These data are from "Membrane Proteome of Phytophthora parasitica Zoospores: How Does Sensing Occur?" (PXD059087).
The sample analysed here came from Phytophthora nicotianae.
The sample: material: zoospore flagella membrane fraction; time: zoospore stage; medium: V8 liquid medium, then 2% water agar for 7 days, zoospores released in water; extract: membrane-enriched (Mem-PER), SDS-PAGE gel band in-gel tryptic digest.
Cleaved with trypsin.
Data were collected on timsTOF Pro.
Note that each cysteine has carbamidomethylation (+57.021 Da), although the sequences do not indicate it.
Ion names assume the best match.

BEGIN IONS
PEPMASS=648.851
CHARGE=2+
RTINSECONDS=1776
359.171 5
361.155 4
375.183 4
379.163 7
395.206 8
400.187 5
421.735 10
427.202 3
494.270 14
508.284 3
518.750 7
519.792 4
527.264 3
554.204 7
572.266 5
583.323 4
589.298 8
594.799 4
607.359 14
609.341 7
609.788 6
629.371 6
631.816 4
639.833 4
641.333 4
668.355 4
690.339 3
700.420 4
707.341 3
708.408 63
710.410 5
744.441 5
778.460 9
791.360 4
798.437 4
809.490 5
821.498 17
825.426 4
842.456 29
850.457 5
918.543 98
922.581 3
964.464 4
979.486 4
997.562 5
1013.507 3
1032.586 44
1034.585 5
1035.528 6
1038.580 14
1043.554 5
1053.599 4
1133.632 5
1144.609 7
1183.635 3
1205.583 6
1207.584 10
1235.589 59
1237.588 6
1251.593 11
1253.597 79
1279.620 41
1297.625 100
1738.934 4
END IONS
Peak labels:
361.155  b3-H2O
379.163  b3
395.206  y3
494.270  y4
508.284  y9-NH3^2
572.266  b5-NH3
589.298  b5
607.359  y5
690.339  b6
708.408  y6
821.498  y7
918.543  y8
1032.586  y9
1133.632  y10
Rank 1: YTNPITIVGYR 99%
PTMs: none
Chemical formula: C60H93N15O17
Theoretical neutral mass: 1295.6874 Da
Explained intensity: 35%
Backbone bonds with an ion: 8 of 10
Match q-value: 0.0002
Precursor neutral mass: 1295.687 Da
Termini: one end was not made by the enzyme
Order not shown by the fragments: G9-R11